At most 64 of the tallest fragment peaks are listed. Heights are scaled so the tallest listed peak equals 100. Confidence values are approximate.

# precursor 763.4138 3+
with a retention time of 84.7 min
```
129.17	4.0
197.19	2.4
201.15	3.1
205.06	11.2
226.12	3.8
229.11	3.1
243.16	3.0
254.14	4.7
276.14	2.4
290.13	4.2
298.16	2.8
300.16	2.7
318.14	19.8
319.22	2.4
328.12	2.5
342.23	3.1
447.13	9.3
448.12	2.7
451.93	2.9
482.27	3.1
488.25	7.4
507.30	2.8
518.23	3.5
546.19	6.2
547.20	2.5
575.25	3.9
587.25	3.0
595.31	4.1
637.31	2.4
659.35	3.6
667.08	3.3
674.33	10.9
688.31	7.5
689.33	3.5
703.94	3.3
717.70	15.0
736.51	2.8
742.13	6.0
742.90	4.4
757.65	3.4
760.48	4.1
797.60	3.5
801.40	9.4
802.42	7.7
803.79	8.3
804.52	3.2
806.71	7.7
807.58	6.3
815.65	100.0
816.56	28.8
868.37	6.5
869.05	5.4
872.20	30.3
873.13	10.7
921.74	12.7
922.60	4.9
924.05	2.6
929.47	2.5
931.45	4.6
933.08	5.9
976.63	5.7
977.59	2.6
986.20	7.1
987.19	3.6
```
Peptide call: M(ox)GLEVIPVTSTTNKITVQQGR
Probability correct: 0.99
Modifications: oxidation on M1 | Chemical formula: C97H170N28O33S | Monoisotopic mass: 2287.2206 Da | Precursor error: -0.4 ppm | Share of listed intensity explained: 54% | Bond coverage: 11 of 20 | From protein: Pre-mRNA 3'-end-processing factor FIP1 (Fip1l1, Q9D824) | Position in protein: 196-216 | Taxon: Mus musculus | Order not shown by the fragments: M1-G2, P7-V8, T9-N13, Q18-R21
Peak identities: [(205.06, "b2"), (290.13, "a3"), (318.14, "b3"), (447.13, "b4"), (448.12, "b4 isotope"), (488.25, "y4"), (546.19, "b5"), (547.20, "b5 isotope"), (587.25, "y5"), (659.35, "b6"), (688.31, "y6"), (689.33, "y6 isotope"), (717.70, "y13++"), (801.40, "y7"), (815.65, "y15++"), (872.20, "y16++"), (921.74, "y17++"), (929.47, "y8"), (986.20, "y18++")]

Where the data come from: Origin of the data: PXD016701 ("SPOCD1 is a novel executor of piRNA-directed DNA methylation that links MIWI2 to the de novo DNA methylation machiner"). This sample is of Mus musculus origin. The sample: material: foetal testis; time: embryonic day 16.5; genotype: Spocd1 HA-tagged (Spocd1HA/+); treatment: benzonase; extract: anti-HA immunoprecipitation. Protease for the digest: trypsin. Instrument = Orbitrap Fusion Lumos; fragmentation = HCD. Expect fragment mass errors of up to 0.5 m/z.